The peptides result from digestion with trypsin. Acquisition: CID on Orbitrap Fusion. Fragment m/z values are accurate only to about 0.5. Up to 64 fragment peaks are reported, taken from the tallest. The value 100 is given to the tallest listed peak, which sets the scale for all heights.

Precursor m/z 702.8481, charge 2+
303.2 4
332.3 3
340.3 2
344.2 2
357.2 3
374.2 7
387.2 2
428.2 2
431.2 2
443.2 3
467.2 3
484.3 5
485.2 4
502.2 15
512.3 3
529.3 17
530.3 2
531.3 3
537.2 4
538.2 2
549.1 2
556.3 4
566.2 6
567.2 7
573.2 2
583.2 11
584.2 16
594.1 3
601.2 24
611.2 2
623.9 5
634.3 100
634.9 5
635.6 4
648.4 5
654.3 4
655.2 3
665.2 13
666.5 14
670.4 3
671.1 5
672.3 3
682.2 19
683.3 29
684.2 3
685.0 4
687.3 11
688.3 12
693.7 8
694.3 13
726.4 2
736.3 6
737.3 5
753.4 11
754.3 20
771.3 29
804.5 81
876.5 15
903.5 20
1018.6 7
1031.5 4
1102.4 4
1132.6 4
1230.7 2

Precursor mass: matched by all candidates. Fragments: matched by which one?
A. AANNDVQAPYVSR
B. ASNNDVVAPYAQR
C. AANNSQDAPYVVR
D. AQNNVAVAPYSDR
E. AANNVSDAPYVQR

Option B.

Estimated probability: 99%
Interpreted peaks: y2 at 303.2 | y3 at 374.2 | y4 at 537.2 | y5 at 634.3 | y7 at 804.5 | y8 at 903.5 | y9 at 1018.6 | y10 at 1132.6 | y11++ at 623.9 | b4 at 387.2 | b5 at 502.2 | b6 at 601.2 | b8 at 771.3 | b10 at 1031.5 | b11 at 1102.4 | b12 at 1230.7 | y3-NH3 at 357.2 | y6-H2O at 687.3 | y6-NH3 at 688.3 | b5-H2O at 484.3 | b6-H2O at 583.2 | b6-NH3 at 584.2 | b7-NH3 at 683.3 | b8-H2O at 753.4 | b8-NH3 at 754.3 | a6 at 573.2 | p-H2O++ at 693.7 | b7-NH3 M+1 at 684.2